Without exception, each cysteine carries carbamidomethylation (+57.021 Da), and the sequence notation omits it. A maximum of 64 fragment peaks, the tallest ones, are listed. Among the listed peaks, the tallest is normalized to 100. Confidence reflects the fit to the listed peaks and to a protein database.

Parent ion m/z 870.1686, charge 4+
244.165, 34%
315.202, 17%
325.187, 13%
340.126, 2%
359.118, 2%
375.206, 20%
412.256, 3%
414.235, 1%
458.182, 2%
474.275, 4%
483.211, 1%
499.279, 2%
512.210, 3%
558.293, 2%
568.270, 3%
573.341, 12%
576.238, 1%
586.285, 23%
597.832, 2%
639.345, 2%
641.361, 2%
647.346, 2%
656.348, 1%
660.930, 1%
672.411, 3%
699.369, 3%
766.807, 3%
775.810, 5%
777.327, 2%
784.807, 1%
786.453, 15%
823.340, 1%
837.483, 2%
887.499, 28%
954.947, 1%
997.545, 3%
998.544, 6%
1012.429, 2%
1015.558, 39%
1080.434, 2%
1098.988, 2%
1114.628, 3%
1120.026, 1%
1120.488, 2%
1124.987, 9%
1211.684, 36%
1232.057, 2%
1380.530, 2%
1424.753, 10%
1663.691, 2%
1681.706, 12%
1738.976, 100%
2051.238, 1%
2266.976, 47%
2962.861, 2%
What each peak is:
y2 244.17
y3 375.21
y4 474.28
y5 573.34
y6 672.41
y7 786.45
y8 887.50
y9 1015.56
y10 1114.63
y11 1211.68
b3 340.13
b5 512.21
b7 777.33
b9^2+ 483.21
b10 1080.43
b11^2+ 576.24
b13 1380.53
b15^2+ 784.81
b16 1681.71
b18^2+ 954.95
b22 2266.98
b24^2+ 1232.06
y9-18 997.55
y9-17 998.54
y9-18^2+ 499.28
y11-17^2+ 597.83
b15-18^2+ 775.81
b16-18 1663.69
b22-18^2+ 1124.99
int PVQ 325.19
int DDGA 359.12
int NVVV 412.26
int TNVV 414.24
int PVQTNV 639.35
First choice: SHDTAHQTSDANDSTIKVDDGAPVQTNVVVMPK
Posterior probability: 0.99
PTMs: none | Calculated monoisotopic mass: 3476.6478 Da | Mass error: -0.7 ppm | Matched intensity: 64% | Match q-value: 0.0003 | Protein: Copper-containing nitrite reductase (NVIE_019250, A0A060HHW1) | Neutral mass: 3476.645 Da | Order taken from the database: S1-D3, T4-A5, H6-Q7, T8-S9, N12-D13, S14-T15, K17-V18, D19-A22, P32-K33

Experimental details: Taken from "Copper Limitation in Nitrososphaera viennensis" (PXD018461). Sample origin: Nitrososphaera viennensis EN76. Recorded for this sample: strain: EN76; material: cells; treatment: copper limitation (TETA chelator); time: 13 days; extract: TRIzol protein extract. Proteolytic enzyme: trypsin. Instrument | Q Exactive Plus. The software merged each recognised isotope cluster into one peak at charge 1.